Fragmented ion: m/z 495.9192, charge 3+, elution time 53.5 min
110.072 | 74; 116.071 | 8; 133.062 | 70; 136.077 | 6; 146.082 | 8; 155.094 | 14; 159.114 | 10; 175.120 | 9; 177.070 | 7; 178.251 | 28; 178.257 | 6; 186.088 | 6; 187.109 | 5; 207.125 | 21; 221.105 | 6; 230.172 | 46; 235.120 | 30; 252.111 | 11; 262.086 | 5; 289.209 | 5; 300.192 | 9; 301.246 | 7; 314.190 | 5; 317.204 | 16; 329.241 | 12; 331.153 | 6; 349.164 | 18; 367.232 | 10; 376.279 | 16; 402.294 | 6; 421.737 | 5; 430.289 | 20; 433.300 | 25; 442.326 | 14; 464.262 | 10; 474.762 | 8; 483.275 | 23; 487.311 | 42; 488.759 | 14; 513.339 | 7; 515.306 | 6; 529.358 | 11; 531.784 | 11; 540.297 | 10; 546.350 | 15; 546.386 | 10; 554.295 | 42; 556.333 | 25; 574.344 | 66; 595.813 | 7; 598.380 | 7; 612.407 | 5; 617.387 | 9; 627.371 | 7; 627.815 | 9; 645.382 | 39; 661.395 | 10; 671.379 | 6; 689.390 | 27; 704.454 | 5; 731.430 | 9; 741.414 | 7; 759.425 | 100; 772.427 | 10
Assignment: (+229.16)-SLGSANPHNM(+15.99)VN
Conf.: confident, 98%
Runners-up: none in contention
Formula: C58[13C]4H101N18[15N]O21S
Calculated mass: 1484.7245 Da
Backbone bonds with an ion: 9 of 11
Observed mass: 1484.736 Da
Marked peaks:
759.425,b6
110.072,H immonium
133.062,y1
574.344,b4
230.172,intact tag
487.311,b3
554.295,b9++
645.382,b5
235.120,int. PH
556.333,b4-H2O
207.125,int. PH-CO
430.289,b2
349.164,int. NPH
317.204,b1
546.350,a4
488.759,b8-NH3++
252.111,int. HN
731.430,a6
627.815,b10++
617.387,a5
627.371,b5-H2O
741.414,b6-H2O
186.088,int. AN
402.294,a2
289.209,a1
262.086,int. NM(+15.99)

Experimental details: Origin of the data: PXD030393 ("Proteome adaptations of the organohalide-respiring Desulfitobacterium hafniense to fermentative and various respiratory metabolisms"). Organism(s): Desulfitobacterium hafniense DCB-2. The sample: strain: DCB-2; material: cells; extract: OFF-Gel peptide fraction; fraction: 09. The enzyme used for digestion was trypsin. Instrument used: Orbitrap Fusion Lumos. Fragmentation used: HCD.